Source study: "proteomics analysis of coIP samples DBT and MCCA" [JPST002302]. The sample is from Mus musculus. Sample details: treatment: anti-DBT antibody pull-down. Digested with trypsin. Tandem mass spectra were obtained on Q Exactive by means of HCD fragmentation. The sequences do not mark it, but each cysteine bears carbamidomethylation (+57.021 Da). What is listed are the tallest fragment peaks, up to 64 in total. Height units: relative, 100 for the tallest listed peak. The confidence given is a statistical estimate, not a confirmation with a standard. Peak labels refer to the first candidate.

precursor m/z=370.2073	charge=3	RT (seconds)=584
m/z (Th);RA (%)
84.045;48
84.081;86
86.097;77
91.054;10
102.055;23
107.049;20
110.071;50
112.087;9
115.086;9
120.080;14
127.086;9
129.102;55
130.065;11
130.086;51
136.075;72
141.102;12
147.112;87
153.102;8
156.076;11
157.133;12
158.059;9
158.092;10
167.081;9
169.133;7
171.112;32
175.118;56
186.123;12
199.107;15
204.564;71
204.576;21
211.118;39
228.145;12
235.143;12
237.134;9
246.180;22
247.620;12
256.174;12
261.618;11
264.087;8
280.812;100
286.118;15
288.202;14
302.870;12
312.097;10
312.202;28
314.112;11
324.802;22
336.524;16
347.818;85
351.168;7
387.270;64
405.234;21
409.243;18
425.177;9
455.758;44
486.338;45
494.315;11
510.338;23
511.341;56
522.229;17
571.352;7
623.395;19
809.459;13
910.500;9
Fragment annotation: {"175.118": "y1", "288.202": "y2", "387.270": "y3", "486.338": "y4", "623.395": "y5", "312.202": "y5++", "809.459": "y7", "405.234": "y7++", "910.500": "y8", "455.758": "y8++", "336.524": "y9+++", "199.107": "b2", "158.092": "y1-NH3", "171.112": "a2", "425.177": "internal TGEH", "522.229": "internal PTGEH", "84.045": "E-H2O immonium", "86.097": "L/I immonium", "102.055": "E immonium", "110.071": "H immonium", "112.087": "R-NH3 immonium"}
Sequence: TPTGEHVVLR - very strong
PTMs: none
Molecular formula: C48H81N15O15
Matched intensity: 36%
Cleavages seen: 8 of 9
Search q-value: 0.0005
Protein match: FAD-dependent oxidoreductase domain-containing protein 1 (Foxred1, Q3TQB2)
Position in protein: 256-265
Measured neutral mass: 1107.600 Da